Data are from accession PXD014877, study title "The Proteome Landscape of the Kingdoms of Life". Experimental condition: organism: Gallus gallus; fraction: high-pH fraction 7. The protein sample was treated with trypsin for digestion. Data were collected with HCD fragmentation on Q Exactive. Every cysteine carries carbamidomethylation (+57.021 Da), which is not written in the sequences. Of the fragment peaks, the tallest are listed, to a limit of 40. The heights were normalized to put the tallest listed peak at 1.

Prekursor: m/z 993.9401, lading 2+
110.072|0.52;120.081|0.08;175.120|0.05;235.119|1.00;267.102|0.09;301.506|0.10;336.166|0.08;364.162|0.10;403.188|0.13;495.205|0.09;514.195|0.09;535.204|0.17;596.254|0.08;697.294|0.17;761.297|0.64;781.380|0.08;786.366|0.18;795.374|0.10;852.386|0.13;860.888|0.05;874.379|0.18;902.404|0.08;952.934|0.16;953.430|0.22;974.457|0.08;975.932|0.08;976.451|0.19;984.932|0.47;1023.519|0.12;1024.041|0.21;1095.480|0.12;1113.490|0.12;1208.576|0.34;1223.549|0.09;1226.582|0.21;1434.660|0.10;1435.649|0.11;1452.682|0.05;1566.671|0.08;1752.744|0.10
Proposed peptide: HPWDDISYVLPEHMTM[Oxidation] - good; or HPWDDISYVLPEHM[Oxidation]TM - speculative
Modifications: oxidation on M16
Molecular formula: C89H127N21O27S2
Theoretical neutral mass: 1985.8652 Da
Precursor mass error: +0.2 ppm
Backbone bonds with an ion: 8 of 15
Residues the ladder does not order: H1-P2, D4-I6, S7-V9, P11-E12, T15-M16
Peak annotations for the first candidate:
  110.072 H immonium
  235.119 b2
  267.102 y2
  364.162 internal PEH
  403.188 b3-H2O
  495.205 internal PEHM
  514.195 internal PWDD
  535.204 y4
  596.254 internal PEHMT
  697.294 y6-CH4SO
  761.297 y6
  786.366 b13-H2O²⁺
  795.374 b13²⁺
  860.888 b14²⁺
  874.379 y7
  902.404 b15-H2O²⁺
  984.932 prec-H2O²⁺
  1095.480 b9-H2O
  1113.490 b9
  1208.576 b10-H2O
  1223.549 y10
  1226.582 b10
  1434.660 b12-H2O
  1452.682 b12
  1566.671 y13
  1752.744 y14